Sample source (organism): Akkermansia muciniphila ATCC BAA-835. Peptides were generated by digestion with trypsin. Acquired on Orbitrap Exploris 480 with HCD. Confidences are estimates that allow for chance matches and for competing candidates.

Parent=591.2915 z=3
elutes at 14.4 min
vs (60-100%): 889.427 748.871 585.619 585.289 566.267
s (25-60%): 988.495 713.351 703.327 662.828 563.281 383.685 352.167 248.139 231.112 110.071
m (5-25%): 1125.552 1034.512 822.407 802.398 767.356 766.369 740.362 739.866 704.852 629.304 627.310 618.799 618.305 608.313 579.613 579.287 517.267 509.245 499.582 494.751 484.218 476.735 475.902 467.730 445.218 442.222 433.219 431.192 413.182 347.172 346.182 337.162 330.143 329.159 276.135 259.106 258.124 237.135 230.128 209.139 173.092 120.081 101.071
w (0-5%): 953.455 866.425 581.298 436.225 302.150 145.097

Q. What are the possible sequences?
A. QFATAQHVSVHGYNGR
How sure: 99%

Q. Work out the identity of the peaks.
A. 101.071 is a1, 110.071 is immonium H, 120.081 is immonium F, 145.097 is internal-AT-CO, 173.092 is internal-AT, 209.139 is internal-HV-CO, 237.135 is internal-HV, 248.139 is a2, 258.124 is b2-H2O, 259.106 is b2-NH3, 276.135 is b2, 329.159 is b3-H2O, 330.143 is b3-NH3, 337.162 is internal-AQH, 346.182 is y3, 347.172 is b3, 352.167 is y6++, 383.685 is b7-H2O++, 431.192 is b4-NH3, 433.219 is b8-H2O++, 442.222 is b8++, 445.218 is y8++, 475.902 is y13+++, 476.735 is b9-H2O++, 494.751 is y9++, 499.582 is y14+++, 509.245 is y4, 563.281 is y10++, 566.267 is y5, 585.289 is p-H2O+++, 585.619 is p-NH3+++, 618.305 is y11-H2O++, 618.799 is y11-NH3++, 627.310 is y11++, 629.304 is b6-H2O, 662.828 is y12++, 703.327 is y6, 713.351 is y13++, 739.866 is y14-H2O++, 740.362 is y14-NH3++, 748.871 is y14++, 766.369 is b7-H2O, 802.398 is y7, 822.407 is y15++, 889.427 is y8, 953.455 is b9-NH3, 988.495 is y9, 1125.552 is y10